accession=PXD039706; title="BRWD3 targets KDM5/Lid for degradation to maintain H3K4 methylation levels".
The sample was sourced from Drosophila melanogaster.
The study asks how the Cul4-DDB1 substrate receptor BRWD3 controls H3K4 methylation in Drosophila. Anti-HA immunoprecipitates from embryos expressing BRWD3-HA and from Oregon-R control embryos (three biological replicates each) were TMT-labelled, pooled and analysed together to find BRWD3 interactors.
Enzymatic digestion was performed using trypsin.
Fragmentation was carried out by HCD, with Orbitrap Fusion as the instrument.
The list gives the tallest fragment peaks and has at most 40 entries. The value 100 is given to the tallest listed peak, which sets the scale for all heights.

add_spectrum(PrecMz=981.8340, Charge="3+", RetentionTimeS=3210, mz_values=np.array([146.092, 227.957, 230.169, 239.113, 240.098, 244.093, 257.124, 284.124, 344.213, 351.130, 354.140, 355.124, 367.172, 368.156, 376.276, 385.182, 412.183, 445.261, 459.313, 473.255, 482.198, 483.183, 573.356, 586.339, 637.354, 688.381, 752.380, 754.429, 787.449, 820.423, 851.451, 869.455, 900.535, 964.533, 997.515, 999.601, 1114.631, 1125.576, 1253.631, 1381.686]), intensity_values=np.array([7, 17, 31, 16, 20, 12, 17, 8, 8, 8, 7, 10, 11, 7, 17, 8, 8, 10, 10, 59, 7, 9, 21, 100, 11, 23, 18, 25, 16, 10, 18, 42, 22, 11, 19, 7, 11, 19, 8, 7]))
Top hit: [TMT6plex]-NELPADQQQQQQQDVLVDNM[Oxidation]K[TMT6plex] (very strong, 99%)
PTMs: a TMT 6/10/11-plex tag on the N-terminus, oxidation on M20 and a TMT 6/10/11-plex tag on K21 | Formula: C117[13C]8H205N33[15N]2O44S | Mass error: -0.3 ppm | Backbone bonds with an ion: 14 of 20 | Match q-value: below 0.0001 | Protein match: LP17541p (Dmel\CG3108, Q9W475) | Location: 48-68 | Observed mass: 2942.480 Da | Order taken from the database: P4-A5, Q11-V15, N19-M20
Labelled peaks:
ion	m/z
tag ion	230.17
int. DQ	244.09
int. QQ	257.12
int. PAD	284.12
b1+	344.21
y1+	376.28
int. QQQ	385.18
int. PADQ	412.18
a2+	445.26
y2-CH4SO+	459.31
b2+	473.26
y3-CH4SO+	573.36
b3+	586.34
y3+	637.35
y4-CH4SO+	688.38
y4+	752.38
b5+	754.43
y5-CH4SO+	787.45
y5+	851.45
b6+	869.46
y6-CH4SO+	900.54
y6+	964.53
b7+	997.52
y7-CH4SO+	999.60
y8-CH4SO+	1114.63
b8+	1125.58
b9+	1253.63
b10+	1381.69